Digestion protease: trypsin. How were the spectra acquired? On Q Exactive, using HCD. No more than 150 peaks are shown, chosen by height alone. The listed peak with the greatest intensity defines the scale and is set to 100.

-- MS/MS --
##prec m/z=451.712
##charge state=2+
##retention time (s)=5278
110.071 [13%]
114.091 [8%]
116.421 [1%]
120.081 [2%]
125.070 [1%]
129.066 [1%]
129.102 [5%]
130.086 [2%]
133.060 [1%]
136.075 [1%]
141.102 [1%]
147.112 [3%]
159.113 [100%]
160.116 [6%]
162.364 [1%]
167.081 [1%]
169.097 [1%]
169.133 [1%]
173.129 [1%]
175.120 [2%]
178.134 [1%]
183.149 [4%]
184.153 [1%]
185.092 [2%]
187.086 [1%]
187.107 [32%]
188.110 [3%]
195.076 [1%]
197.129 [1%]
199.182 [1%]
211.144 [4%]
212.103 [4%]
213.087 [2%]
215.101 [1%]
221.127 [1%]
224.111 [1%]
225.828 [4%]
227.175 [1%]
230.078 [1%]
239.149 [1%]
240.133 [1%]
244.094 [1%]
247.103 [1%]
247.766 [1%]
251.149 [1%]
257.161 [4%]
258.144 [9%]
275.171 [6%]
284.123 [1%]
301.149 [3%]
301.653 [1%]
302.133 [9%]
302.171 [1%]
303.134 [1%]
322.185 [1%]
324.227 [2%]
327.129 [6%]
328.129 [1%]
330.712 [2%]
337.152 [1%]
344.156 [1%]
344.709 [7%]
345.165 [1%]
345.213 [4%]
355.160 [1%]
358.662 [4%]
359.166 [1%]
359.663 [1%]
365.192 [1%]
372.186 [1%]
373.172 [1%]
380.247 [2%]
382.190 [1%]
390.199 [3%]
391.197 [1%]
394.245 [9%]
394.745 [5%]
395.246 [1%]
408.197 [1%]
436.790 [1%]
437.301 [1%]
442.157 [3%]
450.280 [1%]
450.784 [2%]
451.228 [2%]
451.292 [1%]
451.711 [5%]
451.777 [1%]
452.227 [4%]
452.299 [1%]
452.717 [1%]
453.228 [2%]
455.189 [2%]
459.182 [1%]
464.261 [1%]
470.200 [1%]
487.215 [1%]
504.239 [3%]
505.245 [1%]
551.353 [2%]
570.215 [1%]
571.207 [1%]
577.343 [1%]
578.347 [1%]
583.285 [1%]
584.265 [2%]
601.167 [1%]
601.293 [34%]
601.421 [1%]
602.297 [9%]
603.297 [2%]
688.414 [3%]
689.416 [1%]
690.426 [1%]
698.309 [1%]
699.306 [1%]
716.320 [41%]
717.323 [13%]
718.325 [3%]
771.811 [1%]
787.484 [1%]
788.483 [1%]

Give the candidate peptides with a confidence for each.
SVDPNDQK
Confidence: 99%

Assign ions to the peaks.
| m/z | ion |
|---|---|
| 147.11 | y1+ +K |
| 275.17 | y2+ +Q |
| 390.20 | y3+ +D |
| 504.24 | y4+ +N |
| 601.29 | y5+ +P |
| 301.15 | y5++ |
| 716.32 | y6+ +D |
| 358.66 | y6++ |
| 408.20 | y7++ +V |
| 187.11 | b2+ +SV |
| 302.13 | b3+ +D |
| 129.10 | y1-H2O+ |
| 130.09 | y1-NH3+ |
| 257.16 | y2-H2O+ |
| 258.14 | y2-NH3+ |
| 372.19 | y3-H2O+ |
| 373.17 | y3-NH3+ |
| 487.22 | y4-NH3+ |
| 583.29 | y5-H2O+ |
| 584.27 | y5-NH3+ |
| 698.31 | y6-H2O+ |
| 169.10 | b2-H2O+ |
| 284.12 | b3-H2O+ |
| 159.11 | a2+ |
| 451.71 | p++ |
| 185.09 | int DP-CO |
| 212.10 | int PN |
| 213.09 | int DP |
| 215.10 | int VD |
| 230.08 | int ND |
| 244.09 | int DQ |
| 327.13 | int DPN |
| 442.16 | int DPND |
| 455.19 | int PNDQ |
| 160.12 | a2+ iso1 |
| 188.11 | b2+ iso1 |
| 301.65 | y5++ iso1 |
| 303.13 | b3+ iso1 |
| 328.13 | int DPN iso1 |
| 359.17 | y6++ iso1 |
| 505.25 | y4+ iso1 |
| 602.30 | y5+ iso1 |
| 603.30 | y5+ iso2 |
| 717.32 | y6+ iso1 |
| 718.33 | y6+ iso2 |

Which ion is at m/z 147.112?
The peak at m/z 147.112 comes from y1+, that is, the last residue (K), charge 1+.

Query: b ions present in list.
b2 and b3.

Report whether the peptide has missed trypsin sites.
No site was missed.